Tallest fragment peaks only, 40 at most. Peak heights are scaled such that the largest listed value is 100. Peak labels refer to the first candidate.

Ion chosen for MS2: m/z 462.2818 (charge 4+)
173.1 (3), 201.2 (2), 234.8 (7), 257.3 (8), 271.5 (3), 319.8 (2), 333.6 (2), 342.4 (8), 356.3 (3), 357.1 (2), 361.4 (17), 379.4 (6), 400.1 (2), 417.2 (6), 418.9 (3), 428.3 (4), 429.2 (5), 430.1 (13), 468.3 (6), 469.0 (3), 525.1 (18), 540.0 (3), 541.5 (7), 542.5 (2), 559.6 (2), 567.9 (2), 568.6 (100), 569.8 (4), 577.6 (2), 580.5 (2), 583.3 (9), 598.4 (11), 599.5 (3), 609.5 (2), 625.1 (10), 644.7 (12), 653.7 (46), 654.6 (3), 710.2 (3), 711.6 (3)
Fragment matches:
  568.6 y10++
  653.7 y12++
  525.1 y9++
  361.4 y6++
  430.1 y12-H2O+++
  644.7 y12-H2O++
  598.4 b6
  625.1 y11++
  583.3 y16+++
  541.5 b5
  428.3 b4
  710.2 y13++
  711.6 b7
  599.5 b6 isotope
  580.5 b6-H2O
  542.5 b5 isotope
Candidate: VKSLLGLSLVDAKKFVE
Conf.: high
Alternative assignments: none found
PTMs: none
Molecular formula: C86H148N20O24
Monoisotopic mass: 1845.0975 Da
Precursor mass error: +0.3 ppm
Source protein: Large ribosomal subunit protein bL12m (mrpl12, Q9USJ9)
Position in protein: 125-141
Taxon: Schizosaccharomyces pombe
Observed mass: 1845.098 Da
Stretches of unproven order: K2-L4, L9-D11, A12-E17

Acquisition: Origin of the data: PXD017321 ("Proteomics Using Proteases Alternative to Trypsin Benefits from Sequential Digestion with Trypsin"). Species: Schizosaccharomyces pombe OY26. Sample conditions: strain: oy26; material: whole cell lysate; extract: in-gel digest with GluC. The sample was digested using Glu-C. Fragmentation was carried out by CID, with LTQ Orbitrap Elite as the instrument. Low-resolution MS/MS; allow 0.5 m/z on fragment masses.